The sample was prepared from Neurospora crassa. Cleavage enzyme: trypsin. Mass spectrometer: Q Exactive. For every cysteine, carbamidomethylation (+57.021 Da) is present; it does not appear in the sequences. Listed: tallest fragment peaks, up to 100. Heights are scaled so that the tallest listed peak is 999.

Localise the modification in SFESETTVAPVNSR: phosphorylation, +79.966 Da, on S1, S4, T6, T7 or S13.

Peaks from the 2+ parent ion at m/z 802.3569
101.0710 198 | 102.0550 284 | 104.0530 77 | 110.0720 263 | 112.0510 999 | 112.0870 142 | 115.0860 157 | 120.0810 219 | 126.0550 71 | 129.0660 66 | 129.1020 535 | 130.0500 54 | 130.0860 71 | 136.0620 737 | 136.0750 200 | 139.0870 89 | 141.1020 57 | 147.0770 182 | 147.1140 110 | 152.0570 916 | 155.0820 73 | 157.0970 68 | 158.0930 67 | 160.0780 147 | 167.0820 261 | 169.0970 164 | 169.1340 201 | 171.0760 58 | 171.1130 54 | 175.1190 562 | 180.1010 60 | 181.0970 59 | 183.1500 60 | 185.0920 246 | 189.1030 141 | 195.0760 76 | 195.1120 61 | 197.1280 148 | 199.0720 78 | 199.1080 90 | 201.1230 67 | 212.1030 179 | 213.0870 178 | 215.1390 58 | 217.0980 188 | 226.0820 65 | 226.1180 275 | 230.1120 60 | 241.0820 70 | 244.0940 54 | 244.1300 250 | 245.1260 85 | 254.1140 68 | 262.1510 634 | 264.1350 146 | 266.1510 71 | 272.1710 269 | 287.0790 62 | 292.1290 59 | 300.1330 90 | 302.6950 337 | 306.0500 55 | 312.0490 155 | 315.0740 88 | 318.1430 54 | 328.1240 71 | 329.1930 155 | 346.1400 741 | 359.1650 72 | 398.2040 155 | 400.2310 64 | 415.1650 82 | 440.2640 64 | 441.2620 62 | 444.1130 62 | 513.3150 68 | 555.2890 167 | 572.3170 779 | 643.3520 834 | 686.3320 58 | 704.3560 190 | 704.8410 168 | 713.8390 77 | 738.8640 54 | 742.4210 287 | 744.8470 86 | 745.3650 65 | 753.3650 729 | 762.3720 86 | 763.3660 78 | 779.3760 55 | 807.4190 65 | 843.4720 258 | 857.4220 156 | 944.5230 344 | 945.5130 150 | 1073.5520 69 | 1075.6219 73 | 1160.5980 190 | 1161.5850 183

Localization to S1 is in line with b2 at 315.0740, b3 at 444.1130 and y11 at 1160.5980; localization to S4 is not. The ion evidence from b2 at 315.0740, y9 at 944.5230 and y11 at 1160.5980 matches a modified S1 and not a modification on T6. When tested against y8 at 843.4720, y9 at 944.5230 and y11 at 1160.5980, the placement at S1 holds and the placement at T7 does not. The site is S1, that is, S(+79.97)FESETTVAPVNSR.

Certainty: 99%
Identified fragments: imm(E) = 102.0550, imm(R-NH3) = 112.0870, imm(F) = 120.0810, y1-NH3 = 158.0930, y1 = 175.1190, b2-H3PO4 = 217.0980, y2-NH3 = 245.1260, y2 = 262.1510, a2 = 287.0790, b2 = 315.0740, b3-H3PO4 = 346.1400, y3-NH3 = 359.1650, internal PVNS = 398.2040, b3 = 444.1130, y5-NH3 = 555.2890, y5 = 572.3170, y6 = 643.3520, y7 = 742.4210, precursor-H3PO4 2+ = 753.3650, y8 = 843.4720, y9 = 944.5230, y10 = 1073.5520, y11 = 1160.5980